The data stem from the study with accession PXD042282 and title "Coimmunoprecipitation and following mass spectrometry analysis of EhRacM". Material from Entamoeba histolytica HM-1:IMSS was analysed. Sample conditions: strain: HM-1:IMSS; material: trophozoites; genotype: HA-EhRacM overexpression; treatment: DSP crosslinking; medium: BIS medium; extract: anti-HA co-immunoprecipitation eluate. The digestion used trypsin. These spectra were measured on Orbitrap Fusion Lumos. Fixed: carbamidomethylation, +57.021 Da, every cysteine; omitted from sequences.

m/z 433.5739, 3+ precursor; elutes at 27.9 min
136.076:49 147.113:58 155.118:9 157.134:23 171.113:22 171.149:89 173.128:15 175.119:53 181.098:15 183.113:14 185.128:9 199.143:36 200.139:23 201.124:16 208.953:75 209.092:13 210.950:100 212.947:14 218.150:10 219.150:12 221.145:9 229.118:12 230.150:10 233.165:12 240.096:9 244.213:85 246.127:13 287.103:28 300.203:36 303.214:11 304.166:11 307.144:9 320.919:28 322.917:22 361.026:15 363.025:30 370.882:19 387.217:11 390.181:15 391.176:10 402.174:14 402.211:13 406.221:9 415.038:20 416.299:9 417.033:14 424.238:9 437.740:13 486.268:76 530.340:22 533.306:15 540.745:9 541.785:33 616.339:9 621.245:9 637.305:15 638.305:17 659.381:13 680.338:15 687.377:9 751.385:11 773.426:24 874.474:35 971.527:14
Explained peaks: y1 +R = 175.12; y2 +K = 303.21; y3 +I = 416.30; y4 +N = 530.34; y5 +E = 659.38; y6 +N = 773.43; y6 2+ = 387.22; y7 +T = 874.47; y7 2+ = 437.74; y8 +P = 971.53; y8 2+ = 486.27; b2 +VV = 199.14; y3-NH3 2+ = 200.14; y9-H2O 2+ = 541.79; a2 = 171.15
Peptide call: VVEPTNENIKR [99%]
Modifications: none; Matched intensity: 31%; Cleavages seen: 9 of 10; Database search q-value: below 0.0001; From protein: Acyl-coA synthetase, putative (EHI_131880, C4M5D7); Taxon: Entamoeba histolytica; Residues the ladder does not order: none